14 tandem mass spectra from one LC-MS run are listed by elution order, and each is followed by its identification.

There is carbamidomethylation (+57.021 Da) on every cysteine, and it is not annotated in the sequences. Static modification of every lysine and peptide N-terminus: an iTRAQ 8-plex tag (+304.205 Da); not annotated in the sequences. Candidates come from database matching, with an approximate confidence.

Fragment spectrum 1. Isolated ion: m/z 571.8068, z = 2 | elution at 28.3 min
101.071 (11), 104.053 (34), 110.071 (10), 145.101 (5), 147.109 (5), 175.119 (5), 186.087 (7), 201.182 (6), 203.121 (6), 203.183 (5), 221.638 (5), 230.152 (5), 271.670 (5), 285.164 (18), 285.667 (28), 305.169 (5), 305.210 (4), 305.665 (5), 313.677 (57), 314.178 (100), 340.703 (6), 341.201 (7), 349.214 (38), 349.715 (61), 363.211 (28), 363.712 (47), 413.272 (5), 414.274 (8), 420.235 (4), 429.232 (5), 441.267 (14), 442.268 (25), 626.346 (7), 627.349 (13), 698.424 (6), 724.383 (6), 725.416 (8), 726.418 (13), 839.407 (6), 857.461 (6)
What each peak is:
y1 175.12
tag ion 305.21
b1 420.24
Interpretation: DAGFSVSR
Est. probability: 90%
Cleavages seen: 2 of 7; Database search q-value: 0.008; Protein's organism: Capra hircus

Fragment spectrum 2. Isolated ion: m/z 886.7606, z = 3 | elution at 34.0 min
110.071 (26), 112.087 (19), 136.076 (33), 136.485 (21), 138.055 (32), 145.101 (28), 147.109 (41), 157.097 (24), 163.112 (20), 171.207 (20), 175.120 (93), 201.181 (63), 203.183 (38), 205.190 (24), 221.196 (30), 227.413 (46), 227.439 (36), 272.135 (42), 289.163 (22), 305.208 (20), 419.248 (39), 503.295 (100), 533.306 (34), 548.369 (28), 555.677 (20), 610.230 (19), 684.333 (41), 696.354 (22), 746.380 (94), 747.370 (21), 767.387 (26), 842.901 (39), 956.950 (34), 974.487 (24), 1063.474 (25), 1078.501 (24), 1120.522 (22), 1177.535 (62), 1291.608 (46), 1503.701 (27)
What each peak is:
imm. R-17 112.09
imm. Y 136.08
y1 175.12
y2-17 272.14
y2 289.16
b1 419.25
y4 503.30
b2 533.31
b9(2+) 684.33
b3 696.35
y6 746.38
b4 767.39
b12(2+) 842.90
b14(2+) 956.95
y8 974.49
y18(2+) 1063.47
b16(2+) 1078.50
y19(2+) 1120.52
y11 1291.61
y13 1503.70
Interpretation: NNYATMRPDSTEIDQDTINR
Est. probability: 99%
Cleavages seen: 11 of 19; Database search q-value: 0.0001; Protein's organism: Capra hircus

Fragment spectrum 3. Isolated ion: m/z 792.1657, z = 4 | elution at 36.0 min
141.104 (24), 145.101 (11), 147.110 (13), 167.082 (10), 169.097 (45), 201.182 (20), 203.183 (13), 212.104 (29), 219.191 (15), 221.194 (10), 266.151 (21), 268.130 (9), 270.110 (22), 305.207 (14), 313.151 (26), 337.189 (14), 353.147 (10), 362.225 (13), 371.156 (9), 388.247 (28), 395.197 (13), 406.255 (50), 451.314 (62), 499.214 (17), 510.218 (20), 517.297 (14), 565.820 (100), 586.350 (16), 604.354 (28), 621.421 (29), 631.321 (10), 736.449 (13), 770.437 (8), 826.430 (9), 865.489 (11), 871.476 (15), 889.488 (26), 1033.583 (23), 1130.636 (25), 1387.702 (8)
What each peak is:
int(PA) 169.10
int(PN) 212.10
int(PAP) 266.15
int(PGD) 270.11
int(PNT) 313.15
int(TPGD) 371.16
b1 406.26
y1 451.31
int(PGDTQ) 499.21
int(PPAED) 510.22
y7(2+) 517.30
y8(2+) 565.82
b3-18 586.35
b3 604.35
y3 621.42
y4 736.45
b5-18 770.44
y5 865.49
b6-18 871.48
b6 889.49
y7 1033.58
y8 1130.64
b11 1387.70
Interpretation: TPTPSTPGDTQPNTPAPAPPAEDGIK
Est. probability: 90%
Cleavages seen: 10 of 25; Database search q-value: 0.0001

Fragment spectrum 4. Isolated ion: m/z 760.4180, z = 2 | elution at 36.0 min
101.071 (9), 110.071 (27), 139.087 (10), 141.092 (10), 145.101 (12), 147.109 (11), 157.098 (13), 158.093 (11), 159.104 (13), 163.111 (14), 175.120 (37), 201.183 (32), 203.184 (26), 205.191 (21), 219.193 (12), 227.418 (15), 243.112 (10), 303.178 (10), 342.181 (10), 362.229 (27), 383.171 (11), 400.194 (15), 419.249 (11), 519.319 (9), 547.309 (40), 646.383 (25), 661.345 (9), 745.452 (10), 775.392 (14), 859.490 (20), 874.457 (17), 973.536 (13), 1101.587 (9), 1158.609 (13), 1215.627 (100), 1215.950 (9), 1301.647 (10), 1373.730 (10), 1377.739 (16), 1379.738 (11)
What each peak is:
imm. Q 101.07
y1-17 158.09
y1 175.12
y2 303.18
b1 362.23
y3-17 400.19
b2 419.25
a3 519.32
b3 547.31
b4 646.38
y5 661.35
b5 745.45
y6 775.39
b6 859.49
y7 874.46
y8 973.54
y9 1101.59
y10 1158.61
Interpretation: GGQVVNLMNQR
Est. probability: 99%
Cleavages seen: 8 of 10; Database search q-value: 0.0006

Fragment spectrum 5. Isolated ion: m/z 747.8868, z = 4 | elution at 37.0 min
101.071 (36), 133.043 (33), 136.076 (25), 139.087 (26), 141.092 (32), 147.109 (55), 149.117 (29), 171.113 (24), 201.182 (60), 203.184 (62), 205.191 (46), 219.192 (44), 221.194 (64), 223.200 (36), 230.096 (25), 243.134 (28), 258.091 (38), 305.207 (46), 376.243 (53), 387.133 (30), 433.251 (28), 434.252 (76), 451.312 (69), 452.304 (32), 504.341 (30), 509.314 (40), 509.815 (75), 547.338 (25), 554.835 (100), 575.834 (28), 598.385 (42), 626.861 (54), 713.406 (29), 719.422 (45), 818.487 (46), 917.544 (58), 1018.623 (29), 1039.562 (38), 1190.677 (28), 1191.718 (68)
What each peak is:
imm. C(cam) 133.04
b1 376.24
y1 451.31
b4(2+) 554.84
y2 598.39
y3 713.41
y7 1039.56
Interpretation: AWNKPCEPCPTPGTADFK
Est. probability: 90%
Cleavages seen: 6 of 17; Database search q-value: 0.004

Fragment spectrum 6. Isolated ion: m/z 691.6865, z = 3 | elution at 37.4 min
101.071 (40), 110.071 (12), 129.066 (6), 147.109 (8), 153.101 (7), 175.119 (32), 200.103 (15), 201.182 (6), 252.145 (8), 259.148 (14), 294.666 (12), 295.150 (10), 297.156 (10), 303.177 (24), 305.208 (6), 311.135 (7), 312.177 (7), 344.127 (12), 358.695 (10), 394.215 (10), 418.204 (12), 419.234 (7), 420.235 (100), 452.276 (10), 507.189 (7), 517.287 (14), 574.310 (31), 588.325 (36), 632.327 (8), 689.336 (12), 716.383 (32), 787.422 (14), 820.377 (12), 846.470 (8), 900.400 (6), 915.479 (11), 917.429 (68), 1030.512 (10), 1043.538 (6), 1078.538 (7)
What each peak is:
imm. Q 101.07
imm. H 110.07
y1 175.12
int(AQ) 200.10
y2-17 295.15
int(PAQ) 297.16
y2 312.18
int(PMD) 344.13
y3-17 394.22
b1 420.24
int(PMDY) 507.19
b2 517.29
y4 574.31
b3 588.33
y5 689.34
b4 716.38
b5 787.42
y6 820.38
y7-17 900.40
b6 915.48
y7 917.43
y8 1030.51
b7 1043.54
Interpretation: DPAQAQQLPMDYVHR
Est. probability: 99%
Cleavages seen: 13 of 14; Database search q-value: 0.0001

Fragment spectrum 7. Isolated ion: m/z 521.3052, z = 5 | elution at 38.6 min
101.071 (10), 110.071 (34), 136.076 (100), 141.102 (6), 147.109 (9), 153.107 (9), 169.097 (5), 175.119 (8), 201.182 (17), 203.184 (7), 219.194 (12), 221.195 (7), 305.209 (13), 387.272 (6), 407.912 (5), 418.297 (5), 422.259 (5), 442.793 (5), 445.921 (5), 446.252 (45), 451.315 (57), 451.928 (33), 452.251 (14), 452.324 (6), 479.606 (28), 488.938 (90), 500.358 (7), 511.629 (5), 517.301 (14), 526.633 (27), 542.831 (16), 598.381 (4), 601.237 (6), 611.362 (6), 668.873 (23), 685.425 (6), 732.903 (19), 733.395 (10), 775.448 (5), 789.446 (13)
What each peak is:
imm. Q 101.07
imm. H 110.07
imm. Y 136.08
b5(3+) 407.91
b2(2+) 442.79
b6(3+) 446.25
y1 451.32
b7(3+) 488.94
b8(3+) 526.63
b4(2+) 542.83
b5(2+) 611.36
b6(2+) 668.87
b7(2+) 732.90
b8(2+) 789.45
Interpretation: FKAEHDQLLLNYAK
Est. probability: 99%
Cleavages seen: 7 of 13; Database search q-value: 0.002

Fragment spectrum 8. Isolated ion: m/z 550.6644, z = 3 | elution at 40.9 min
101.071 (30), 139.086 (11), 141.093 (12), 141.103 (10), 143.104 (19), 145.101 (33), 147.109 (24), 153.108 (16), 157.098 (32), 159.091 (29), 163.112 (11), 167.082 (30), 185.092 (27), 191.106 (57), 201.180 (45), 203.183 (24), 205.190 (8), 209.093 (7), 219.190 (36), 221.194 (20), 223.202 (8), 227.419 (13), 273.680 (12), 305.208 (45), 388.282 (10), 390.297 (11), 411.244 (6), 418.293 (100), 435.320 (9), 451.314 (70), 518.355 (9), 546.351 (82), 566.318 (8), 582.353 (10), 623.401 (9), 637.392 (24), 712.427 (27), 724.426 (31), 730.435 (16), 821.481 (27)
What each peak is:
imm. Q 101.07
int(PS-28) 157.10
imm. W 159.09
int(PS-18) 167.08
int(PS) 185.09
tag ion 305.21
a1 390.30
y4(2+) 411.24
b1 418.29
y1 451.31
a2 518.36
b2 546.35
y2 637.39
b4-18 712.43
y3 724.43
b4 730.44
y4 821.48
Interpretation: IQPSVPSWK
Est. probability: 99%
Cleavages seen: 7 of 8; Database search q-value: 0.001; Protein's organism: Capra hircus

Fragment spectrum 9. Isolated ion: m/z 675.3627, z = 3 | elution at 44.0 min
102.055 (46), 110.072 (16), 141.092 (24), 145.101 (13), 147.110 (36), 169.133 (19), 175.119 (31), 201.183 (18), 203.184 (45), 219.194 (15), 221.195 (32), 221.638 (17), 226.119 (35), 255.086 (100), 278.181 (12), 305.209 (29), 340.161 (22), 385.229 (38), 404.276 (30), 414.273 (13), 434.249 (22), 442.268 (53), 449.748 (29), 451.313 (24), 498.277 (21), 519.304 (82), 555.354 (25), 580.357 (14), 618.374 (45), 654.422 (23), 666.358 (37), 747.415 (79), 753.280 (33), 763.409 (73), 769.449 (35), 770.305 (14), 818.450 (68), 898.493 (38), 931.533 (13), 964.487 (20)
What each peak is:
imm. E 102.06
y1 175.12
int(PGA) 226.12
tag ion 305.21
b1 404.28
b2 519.30
b3 618.37
y6 666.36
b4 747.42
y7 763.41
b5 818.45
b6 931.53
y9 964.49
Interpretation: VDVEALENSPGATYVR
Est. probability: 90%
Cleavages seen: 10 of 15; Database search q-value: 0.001

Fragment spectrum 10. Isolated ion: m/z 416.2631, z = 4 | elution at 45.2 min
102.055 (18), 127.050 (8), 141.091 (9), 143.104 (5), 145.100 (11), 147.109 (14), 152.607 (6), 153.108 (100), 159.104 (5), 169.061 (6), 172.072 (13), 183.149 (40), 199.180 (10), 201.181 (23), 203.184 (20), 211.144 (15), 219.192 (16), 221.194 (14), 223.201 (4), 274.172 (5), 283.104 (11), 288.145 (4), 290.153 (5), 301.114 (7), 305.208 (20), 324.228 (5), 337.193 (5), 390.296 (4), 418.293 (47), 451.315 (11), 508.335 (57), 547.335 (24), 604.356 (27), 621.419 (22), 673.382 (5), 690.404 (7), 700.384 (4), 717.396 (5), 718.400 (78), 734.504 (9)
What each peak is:
imm. E 102.06
int(GN) 172.07
int(PI-28) 183.15
int(PI) 211.14
int(EGN-18) 283.10
int(EGN) 301.11
tag ion 305.21
int(PII) 324.23
a1 390.30
b1 418.29
y1 451.32
y2 508.34
b2 547.34
b3 604.36
y3 621.42
a4 690.40
b4-18 700.38
b4 718.40
y4 734.50
Interpretation: LEGNPIILGK
Est. probability: 99%
Cleavages seen: 8 of 9; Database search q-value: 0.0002

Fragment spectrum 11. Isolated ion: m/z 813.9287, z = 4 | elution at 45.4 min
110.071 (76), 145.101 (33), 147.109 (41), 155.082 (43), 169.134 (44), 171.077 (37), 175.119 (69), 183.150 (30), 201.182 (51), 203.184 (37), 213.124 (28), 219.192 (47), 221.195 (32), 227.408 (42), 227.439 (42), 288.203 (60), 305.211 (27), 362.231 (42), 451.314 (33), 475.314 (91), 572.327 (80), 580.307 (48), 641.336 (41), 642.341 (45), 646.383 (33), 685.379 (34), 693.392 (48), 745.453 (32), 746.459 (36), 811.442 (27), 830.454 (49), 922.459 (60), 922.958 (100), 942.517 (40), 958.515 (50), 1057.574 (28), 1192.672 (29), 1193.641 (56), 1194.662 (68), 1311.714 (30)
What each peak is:
imm. H 110.07
y1 175.12
y2 288.20
tag ion 305.21
b4(2+) 572.33
y4 580.31
b6(2+) 685.38
y5 693.39
y6 830.45
b10(2+) 922.46
b10(2+) M+1 922.96
y7 958.52
y8 1057.57
Interpretation: YKENPETEEDVGPVVQHIYELR
Est. probability: 90%
Cleavages seen: 10 of 21; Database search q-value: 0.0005

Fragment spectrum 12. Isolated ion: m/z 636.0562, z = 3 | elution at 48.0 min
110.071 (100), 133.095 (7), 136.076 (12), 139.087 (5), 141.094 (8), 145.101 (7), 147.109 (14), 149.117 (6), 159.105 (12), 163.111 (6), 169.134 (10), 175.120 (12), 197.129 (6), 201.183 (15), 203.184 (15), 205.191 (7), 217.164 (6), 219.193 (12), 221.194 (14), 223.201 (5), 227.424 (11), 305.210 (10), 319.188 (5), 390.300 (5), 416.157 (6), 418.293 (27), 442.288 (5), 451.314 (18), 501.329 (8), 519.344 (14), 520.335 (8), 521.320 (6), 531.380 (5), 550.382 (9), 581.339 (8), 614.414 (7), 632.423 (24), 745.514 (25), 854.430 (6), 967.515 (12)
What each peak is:
imm. H 110.07
imm. Y 136.08
int(PV-28) 169.13
int(PV) 197.13
tag ion 305.21
a1 390.30
b1 418.29
y1 451.31
b2-18 501.33
b2 519.34
y2 550.38
b3-18 614.41
b3 632.42
Interpretation: LTLLHYDPVVK
Est. probability: 99%
Cleavages seen: 5 of 10; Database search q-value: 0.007; Protein's organism: Capra hircus

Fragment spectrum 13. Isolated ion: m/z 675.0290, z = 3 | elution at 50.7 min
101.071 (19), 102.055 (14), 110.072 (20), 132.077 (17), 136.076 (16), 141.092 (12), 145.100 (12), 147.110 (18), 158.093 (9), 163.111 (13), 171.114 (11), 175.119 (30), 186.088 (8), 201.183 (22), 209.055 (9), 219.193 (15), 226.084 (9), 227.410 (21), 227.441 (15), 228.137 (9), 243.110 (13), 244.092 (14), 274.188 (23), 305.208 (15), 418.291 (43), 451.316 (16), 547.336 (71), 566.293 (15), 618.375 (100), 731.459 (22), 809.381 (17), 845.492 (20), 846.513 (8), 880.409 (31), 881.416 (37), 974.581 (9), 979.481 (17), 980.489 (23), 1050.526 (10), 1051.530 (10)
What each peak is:
imm. Q 101.07
imm. E 102.06
imm. Y 136.08
y1-17 158.09
int(AV) 171.11
y1 175.12
int(AN) 186.09
int(NE-18) 226.08
int(NQ) 243.11
int(NE) 244.09
y2 274.19
b1 418.29
b2 547.34
y4 566.29
b3 618.38
b4 731.46
y6 809.38
b5 845.49
y7 880.41
y8 979.48
y9 1050.53
y9 M+1 1051.53
Interpretation: IEAINQAVANEYEVR
Est. probability: 99%
Cleavages seen: 12 of 14; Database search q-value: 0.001

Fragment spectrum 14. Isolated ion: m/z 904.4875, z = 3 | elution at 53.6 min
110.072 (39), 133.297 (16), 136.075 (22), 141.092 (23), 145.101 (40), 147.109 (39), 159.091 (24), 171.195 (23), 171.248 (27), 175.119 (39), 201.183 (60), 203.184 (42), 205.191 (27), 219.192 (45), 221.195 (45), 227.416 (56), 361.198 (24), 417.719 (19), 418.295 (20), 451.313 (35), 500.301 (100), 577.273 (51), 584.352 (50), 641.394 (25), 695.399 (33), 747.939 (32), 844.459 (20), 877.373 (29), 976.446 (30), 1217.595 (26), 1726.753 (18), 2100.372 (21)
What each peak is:
imm. W 159.09
y1 175.12
y2 361.20
b3(2+) 500.30
y4 577.27
b5(2+) 584.35
b8(2+) 747.94
y7 877.37
y8 976.45
y10 1217.60
Interpretation: FKDPALVDQLVNADSEWR
Est. probability: 90%
Cleavages seen: 8 of 17; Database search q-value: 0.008

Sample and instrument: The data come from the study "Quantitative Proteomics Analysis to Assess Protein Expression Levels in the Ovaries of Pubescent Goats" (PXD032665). Sample from Capra hircus. Conditions of this sample: strain: Anhui white goat; material: ovary; itraq mix: prepubertal and pubertal ovaries. Digestion enzyme: trypsin. Spectra from Q Exactive HF.